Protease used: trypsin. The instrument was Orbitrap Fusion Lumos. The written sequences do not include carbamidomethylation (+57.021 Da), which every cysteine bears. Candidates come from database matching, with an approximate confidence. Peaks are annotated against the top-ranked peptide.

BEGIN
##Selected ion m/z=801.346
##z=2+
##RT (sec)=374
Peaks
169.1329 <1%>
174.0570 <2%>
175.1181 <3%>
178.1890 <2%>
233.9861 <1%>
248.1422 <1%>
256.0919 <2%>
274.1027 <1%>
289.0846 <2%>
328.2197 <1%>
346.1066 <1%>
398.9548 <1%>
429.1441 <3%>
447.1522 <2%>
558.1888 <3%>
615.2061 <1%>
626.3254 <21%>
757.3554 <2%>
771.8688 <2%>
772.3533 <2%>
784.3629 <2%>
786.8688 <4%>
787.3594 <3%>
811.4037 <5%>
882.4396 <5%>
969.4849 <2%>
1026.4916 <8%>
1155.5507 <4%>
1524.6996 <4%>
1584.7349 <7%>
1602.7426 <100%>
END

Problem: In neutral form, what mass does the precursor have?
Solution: 1600.677 Da, calculated as (m/z − 1.00728) × 2.

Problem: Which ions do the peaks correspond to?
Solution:
175.1181	y1 +R
626.3254	y6
811.4037	y8 +GQ
882.4396	y9 +A
969.4849	y10 +S
1026.4916	y11 +G
1155.5507	y12 +E
174.0570	b1 +(+42.01)-M
289.0846	b2 +D
346.1066	b3 +G
447.1522	b4 +T
429.1441	b4-H2O
558.1888	b5-H2O
615.2061	b6-H2O
256.0919	int(DGT-H2O)
274.1027	int(DGT)

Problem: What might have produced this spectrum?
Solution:
- (+42.01)-MDGTEGSAGQPGPAER	confident

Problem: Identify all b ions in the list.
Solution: b1, b2, b3 and b4.

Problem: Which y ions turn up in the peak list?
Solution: y1, y6, y8, y9, y10, y11 and y12.

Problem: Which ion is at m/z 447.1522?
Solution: At m/z 447.1522: b4, corresponding to the first 4 residues (MDGT), charge 1+.

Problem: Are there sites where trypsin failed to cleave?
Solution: No missed sites.